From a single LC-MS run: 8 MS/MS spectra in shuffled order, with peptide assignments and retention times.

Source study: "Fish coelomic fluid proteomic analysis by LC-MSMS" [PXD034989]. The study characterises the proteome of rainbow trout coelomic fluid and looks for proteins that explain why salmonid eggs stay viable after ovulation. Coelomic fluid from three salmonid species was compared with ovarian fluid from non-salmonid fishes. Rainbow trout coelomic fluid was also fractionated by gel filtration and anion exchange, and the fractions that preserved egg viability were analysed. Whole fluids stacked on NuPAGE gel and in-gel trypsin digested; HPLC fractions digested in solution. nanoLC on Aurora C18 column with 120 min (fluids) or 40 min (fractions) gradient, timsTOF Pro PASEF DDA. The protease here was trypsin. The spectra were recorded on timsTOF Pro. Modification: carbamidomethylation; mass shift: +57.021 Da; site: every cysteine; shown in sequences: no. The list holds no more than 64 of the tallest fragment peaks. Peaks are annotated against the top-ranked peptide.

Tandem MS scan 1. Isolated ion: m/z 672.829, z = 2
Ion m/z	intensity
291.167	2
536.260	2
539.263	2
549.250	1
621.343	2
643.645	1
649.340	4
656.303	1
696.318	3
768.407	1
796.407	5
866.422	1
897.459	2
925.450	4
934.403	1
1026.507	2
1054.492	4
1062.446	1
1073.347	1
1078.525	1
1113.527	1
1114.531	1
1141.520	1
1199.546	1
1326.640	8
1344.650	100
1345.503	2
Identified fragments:
mz,ion
291.167,y3
536.260,b5
539.263,y10 2+
549.250,y5
621.343,a6
649.340,b6
696.318,y6
796.407,b7
866.422,y8
897.459,a8
925.450,b8
1054.492,b9
1113.527,a10
1114.531,a10 isotope
1141.520,b10
1344.650,precursor
Peptide matches:
  [-17.0265]-QRPNGIFEESGK (firm, 99%)
Retention time: 33.9 min

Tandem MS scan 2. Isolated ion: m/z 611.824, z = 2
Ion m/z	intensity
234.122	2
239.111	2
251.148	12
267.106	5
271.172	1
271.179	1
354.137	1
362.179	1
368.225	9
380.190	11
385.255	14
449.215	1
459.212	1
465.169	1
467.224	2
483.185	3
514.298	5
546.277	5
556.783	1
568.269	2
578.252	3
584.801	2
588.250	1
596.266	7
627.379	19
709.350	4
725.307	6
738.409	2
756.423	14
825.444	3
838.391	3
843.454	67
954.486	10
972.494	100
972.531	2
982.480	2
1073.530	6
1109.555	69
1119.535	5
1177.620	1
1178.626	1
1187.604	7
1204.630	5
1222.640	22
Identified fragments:
mz,ion
239.111,int HE-CO
251.148,b2
267.106,int HE
271.179,y2-NH3
354.137,int HES
362.179,b3-H2O
368.225,y3-NH3
380.190,b3
385.255,y3
449.215,b4-H2O
467.224,b4
483.185,int HESE
514.298,y4
546.277,y9-H2O 2+
568.269,a5
578.252,b5-H2O
596.266,b5
627.379,y5
709.350,b6
738.409,y6-H2O
756.423,y6
825.444,y7-H2O
838.391,b7
843.454,y7
954.486,y8-H2O
972.494,y8
1109.555,y9
1222.640,precursor
Peptide matches:
  LHESELEPIR (firm, 99%)
Retention time: 26.6 min

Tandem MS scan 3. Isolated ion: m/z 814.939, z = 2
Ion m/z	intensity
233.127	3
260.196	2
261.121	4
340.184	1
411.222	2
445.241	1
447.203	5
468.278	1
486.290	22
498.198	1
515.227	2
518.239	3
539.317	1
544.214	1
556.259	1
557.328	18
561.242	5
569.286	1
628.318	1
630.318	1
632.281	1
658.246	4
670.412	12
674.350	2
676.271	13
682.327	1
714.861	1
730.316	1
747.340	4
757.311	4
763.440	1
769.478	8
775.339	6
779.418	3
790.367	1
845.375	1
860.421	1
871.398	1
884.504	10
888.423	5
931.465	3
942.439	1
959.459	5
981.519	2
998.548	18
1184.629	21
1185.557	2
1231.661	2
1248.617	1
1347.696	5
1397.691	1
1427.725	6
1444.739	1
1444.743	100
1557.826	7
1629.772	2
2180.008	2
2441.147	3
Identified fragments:
mz,ion
233.127,int PY-CO
260.196,y2
261.121,int PY
340.184,int PEI
411.222,int IAPE
445.241,b4
447.203,int PYW
468.278,y4-H2O
486.290,y4
515.227,int WNDV
539.317,y5-H2O
557.328,y5
561.242,int PYWN
670.412,y6
674.350,y11 2+
676.271,int PYWND
769.478,y7
775.339,int PYWNDV
779.418,y13 2+
884.504,y8
931.465,a8
942.439,b8-NH3
959.459,b8
981.519,y9-NH3
998.548,y9
1184.629,y10
1347.696,y11
1427.725,y12-NH3
1444.743,y12
1557.826,y13
Peptide matches:
  ALPYWNDVIAPEIK (firm, 99%)
Retention time: 81.4 min

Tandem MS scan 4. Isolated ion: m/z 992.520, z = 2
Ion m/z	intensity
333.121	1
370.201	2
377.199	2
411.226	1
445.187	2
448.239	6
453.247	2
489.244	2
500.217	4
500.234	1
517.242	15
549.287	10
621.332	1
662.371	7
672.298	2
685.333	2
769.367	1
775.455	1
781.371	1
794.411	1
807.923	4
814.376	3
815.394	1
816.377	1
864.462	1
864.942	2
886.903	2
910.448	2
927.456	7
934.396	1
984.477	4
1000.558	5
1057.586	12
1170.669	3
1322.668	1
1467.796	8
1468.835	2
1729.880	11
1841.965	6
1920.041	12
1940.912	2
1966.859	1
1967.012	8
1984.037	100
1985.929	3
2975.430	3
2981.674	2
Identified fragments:
mz,ion
377.199,y3
411.226,int PAEL
448.239,y4
453.247,b5-CH4SO
489.244,a5
500.217,b5-NH3
517.242,b5
549.287,y5
621.332,b7-CH4SO
662.371,y6
685.333,b7
775.455,y7
807.923,y15 2+
814.376,b8
864.942,y16 2+
927.456,b9
984.477,b10
1000.558,y9
1057.586,y10
1170.669,y11
1322.668,b13
1467.796,y14
1841.965,y17
1984.037,precursor
Peptide matches:
  AAINM[+15.9949]PAELGPQIITAETK (firm, 99%)
Retention time: 68.0 min

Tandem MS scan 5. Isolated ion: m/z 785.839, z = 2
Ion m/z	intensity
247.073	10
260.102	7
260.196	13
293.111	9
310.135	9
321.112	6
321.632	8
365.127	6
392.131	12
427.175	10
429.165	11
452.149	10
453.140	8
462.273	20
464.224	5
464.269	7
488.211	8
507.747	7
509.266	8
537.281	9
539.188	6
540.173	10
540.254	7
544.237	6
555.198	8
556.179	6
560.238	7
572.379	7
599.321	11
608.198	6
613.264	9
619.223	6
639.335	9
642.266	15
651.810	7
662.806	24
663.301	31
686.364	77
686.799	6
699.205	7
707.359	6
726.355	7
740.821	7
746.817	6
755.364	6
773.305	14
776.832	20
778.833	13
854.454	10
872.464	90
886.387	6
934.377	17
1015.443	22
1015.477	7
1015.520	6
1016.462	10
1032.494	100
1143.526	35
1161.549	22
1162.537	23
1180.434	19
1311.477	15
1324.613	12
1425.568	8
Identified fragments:
mz,ion
247.073,b2
260.196,y2
293.111,int YE
392.131,b3-H2O
427.175,int SHAM
453.140,int YEC
462.273,y4
507.747,y9-H2O 2+
540.173,int YECS
555.198,b9 2+
662.806,y11 2+
686.364,y6
699.205,b5
776.832,precursor-H2O 2+
854.454,y8-H2O
872.464,y8
1015.477,y9-NH3
1032.494,y9
1143.526,y10-H2O
1161.549,y10
1180.434,b10
1311.477,b11
1324.613,y11
Peptide matches:
  DMYECSVSHAMLK (firm, 99%)
Retention time: 42.7 min

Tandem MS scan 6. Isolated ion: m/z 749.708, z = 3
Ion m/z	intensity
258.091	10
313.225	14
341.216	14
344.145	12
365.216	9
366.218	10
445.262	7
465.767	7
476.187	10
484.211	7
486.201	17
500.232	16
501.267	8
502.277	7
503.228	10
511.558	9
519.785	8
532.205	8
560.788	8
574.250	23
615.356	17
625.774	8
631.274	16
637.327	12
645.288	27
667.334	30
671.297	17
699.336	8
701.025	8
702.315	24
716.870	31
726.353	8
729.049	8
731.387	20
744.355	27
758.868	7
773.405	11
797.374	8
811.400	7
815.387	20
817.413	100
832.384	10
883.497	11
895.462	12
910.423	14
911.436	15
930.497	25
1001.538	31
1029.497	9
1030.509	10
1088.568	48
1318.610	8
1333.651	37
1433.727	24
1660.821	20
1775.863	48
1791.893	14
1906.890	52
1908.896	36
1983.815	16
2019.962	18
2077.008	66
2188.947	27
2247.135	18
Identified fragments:
mz,ion
341.216,b4
344.145,int DDL
365.216,y3
501.267,y9 2+
502.277,y4
615.356,y5
667.334,y13 2+
702.315,b7
716.870,y14 2+
773.405,y15 2+
797.374,b8-H2O
815.387,b8
817.413,y7
930.497,y8
1001.538,y9
1030.509,y20-NH3 2+
1088.568,y10
1333.651,y13
1660.821,y16
1775.863,y17
1906.890,y18
2019.962,y19
2077.008,y20
Peptide matches:
  AVGLMDDLVGGMSALSDLHAFK (firm, 99%)
Retention time: 95.0 min

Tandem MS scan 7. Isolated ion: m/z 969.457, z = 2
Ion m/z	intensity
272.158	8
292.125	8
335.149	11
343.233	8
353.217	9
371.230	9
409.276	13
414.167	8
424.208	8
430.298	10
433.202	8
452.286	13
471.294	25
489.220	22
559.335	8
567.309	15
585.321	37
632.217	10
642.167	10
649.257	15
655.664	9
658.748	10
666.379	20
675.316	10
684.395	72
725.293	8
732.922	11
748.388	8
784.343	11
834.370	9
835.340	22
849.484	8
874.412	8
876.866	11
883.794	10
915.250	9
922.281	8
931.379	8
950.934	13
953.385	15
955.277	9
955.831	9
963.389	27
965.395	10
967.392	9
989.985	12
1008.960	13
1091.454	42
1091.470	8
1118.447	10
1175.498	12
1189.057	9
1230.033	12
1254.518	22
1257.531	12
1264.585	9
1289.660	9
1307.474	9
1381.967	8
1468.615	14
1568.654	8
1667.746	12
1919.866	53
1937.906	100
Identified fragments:
mz,ion
272.158,b3
335.149,y2
343.233,a4
353.217,b4-H2O
371.230,b4
452.286,b5-H2O
489.220,y4
567.309,b6-H2O
585.321,b6
649.257,y5
666.379,b7-H2O
684.395,b7
784.343,y12 2+
835.340,y6
963.389,y7
1091.454,y8
1254.518,y9
1289.660,b11
1468.615,y11
1937.906,precursor
Peptide matches:
  GLTVVDVYQQWCGPCR (firm, 99%)
Retention time: 75.3 min

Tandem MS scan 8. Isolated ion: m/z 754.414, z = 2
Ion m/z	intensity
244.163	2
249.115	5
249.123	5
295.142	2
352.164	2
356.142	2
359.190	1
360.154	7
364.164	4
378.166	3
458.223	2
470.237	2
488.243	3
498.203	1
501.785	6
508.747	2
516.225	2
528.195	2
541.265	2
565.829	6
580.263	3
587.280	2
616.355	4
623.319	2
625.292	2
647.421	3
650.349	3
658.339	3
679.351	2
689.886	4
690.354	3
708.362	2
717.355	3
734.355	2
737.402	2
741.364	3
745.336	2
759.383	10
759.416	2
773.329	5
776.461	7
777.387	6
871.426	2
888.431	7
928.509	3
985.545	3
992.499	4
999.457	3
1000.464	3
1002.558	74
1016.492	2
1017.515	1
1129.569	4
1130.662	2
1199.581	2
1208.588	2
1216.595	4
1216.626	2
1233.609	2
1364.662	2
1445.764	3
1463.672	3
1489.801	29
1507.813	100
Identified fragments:
mz,ion
249.123,a2
356.142,int PEE
360.154,b3-H2O
378.166,b3
488.243,b4-H2O
501.785,y8 2+
565.829,y9 2+
616.355,y10 2+
647.421,y5
658.339,b11-H2O 2+
689.886,y11 2+
776.461,y6
985.545,y8-NH3
1002.558,y8
1130.662,y9
1507.813,precursor
Peptide matches:
  EFTKPEEIVFLR (firm, 99%)
Retention time: 64.3 min